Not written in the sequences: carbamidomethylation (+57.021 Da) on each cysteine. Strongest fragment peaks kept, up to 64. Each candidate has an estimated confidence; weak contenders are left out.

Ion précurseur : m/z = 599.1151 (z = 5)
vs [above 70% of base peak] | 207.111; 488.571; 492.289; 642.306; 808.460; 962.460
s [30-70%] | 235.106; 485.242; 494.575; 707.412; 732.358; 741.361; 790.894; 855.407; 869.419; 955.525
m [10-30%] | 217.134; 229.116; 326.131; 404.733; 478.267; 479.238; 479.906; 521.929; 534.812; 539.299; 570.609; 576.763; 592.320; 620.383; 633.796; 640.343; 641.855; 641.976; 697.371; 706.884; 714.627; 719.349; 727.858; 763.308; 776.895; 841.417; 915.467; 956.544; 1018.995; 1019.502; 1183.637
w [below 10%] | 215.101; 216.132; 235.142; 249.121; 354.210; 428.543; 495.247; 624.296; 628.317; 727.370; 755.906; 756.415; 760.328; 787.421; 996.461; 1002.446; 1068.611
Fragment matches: VD internal 215.101 | SK internal 216.132 | VE internal 229.116 | FT internal 249.121 | y6²⁺ 354.210 | y7²⁺ 404.733 | b11³⁺ 428.543 | y8²⁺ 478.267 | y4 492.289 | b13³⁺ 494.575 | y9²⁺ 534.812 | b15³⁺ 570.609 | y10²⁺ 592.320 | y5 620.383 | b11-NH3²⁺ 633.796 | y11²⁺ 641.855 | b17³⁺ 641.976 | b11²⁺ 642.306 | y12-H2O²⁺ 697.371 | y6 707.412 | b13-H2O²⁺ 732.358 | b13²⁺ 741.361 | y13²⁺ 755.906 | b14²⁺ 790.894 | y7 808.460 | b15²⁺ 855.407 | b7 869.419 | y8 955.525 | b17²⁺ 962.460 | b18²⁺ 1018.995 | b18²⁺ M+1 1019.502 | y9 1068.611 | y10 1183.637
Suggested sequence: HAREIFDSRGNPTVEVDLFTSKGLFR
ID confidence: 0.90
Other contenders: none
Theoretical neutral mass: 2990.5363 Da
Error: +1.0 ppm
Share of listed intensity explained: 66%
Bonds covered: 12 of 25
Species: Homo sapiens
Precursor neutral mass: 2990.539 Da

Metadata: Species: Homo sapiens. The sample: material: urine; method: MStern blot, Q Exactive, 75 min gradient, DDA. Fragmentation used: HCD.